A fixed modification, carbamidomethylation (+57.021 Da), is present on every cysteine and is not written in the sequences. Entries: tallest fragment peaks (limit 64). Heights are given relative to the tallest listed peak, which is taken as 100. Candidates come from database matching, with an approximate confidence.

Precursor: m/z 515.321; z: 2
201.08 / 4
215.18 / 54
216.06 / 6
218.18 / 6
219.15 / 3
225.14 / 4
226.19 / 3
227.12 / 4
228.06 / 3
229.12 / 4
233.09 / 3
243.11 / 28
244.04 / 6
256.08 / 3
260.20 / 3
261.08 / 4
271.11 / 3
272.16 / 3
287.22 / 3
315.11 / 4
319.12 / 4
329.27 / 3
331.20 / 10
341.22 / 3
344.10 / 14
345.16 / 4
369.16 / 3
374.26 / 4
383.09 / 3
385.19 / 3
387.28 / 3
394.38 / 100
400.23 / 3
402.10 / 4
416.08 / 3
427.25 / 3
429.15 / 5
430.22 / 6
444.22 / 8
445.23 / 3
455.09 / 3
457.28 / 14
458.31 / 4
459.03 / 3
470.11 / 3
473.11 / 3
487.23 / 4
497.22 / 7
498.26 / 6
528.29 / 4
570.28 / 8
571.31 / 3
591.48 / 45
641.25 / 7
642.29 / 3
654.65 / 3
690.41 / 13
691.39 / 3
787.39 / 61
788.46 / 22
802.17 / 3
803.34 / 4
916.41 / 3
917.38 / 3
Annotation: 218.18: y2 +AK, 331.20: y3 +L, 444.22: y4 +I, 591.48: y5 +F, 690.41: y6 +V, 787.39: y7 +P, 394.38: y7^2+, 243.11: b2 +LE, 201.08: y2-NH3, 427.25: y4-NH3, 225.14: b2-H2O, 215.18: a2, 445.23: y4 isotope, 691.39: y6 isotope, 788.46: y7 isotope
First choice: LEPVFILAK
Match probability: 0.99
Lower-ranked matches: none in contention
Modifications: none
Molecular formula: C51H84N10O12
Intensity explained: 64%
From protein: UPF0354 protein YtpQ (ytpQ, O34496)
Taxon: Bacillus subtilis
Precursor neutral mass: 1028.627 Da
Stretches of unproven order: L1-E2, A8-K9

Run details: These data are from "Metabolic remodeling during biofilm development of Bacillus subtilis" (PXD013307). The biological material was derived from Bacillus subtilis subsp. subtilis NCIB 3610 = ATCC 6051 = DSM 10. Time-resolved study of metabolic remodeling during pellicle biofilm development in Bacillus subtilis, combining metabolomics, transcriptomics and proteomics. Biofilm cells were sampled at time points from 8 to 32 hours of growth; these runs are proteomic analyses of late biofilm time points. The protease here was trypsin. These are HCD spectra. Fragments were measured at unit resolution, so match them within 0.5 m/z.